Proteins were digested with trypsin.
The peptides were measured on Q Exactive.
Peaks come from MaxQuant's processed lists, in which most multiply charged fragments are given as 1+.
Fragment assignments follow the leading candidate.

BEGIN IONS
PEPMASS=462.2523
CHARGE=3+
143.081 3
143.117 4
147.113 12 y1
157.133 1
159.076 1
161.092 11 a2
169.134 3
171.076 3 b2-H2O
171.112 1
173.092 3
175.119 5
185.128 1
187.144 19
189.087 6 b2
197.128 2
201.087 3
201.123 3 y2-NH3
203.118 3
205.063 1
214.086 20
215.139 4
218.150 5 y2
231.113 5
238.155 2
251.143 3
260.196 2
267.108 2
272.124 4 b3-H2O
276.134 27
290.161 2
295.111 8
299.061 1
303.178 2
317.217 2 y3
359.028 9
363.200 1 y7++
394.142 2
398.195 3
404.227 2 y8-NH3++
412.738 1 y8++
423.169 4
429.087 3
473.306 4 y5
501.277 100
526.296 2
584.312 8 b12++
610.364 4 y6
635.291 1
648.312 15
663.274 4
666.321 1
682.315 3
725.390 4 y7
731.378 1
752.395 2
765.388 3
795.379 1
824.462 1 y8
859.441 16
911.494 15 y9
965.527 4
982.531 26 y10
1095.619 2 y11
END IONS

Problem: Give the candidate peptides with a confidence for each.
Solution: TSTIASVDHGVVAK, 0.99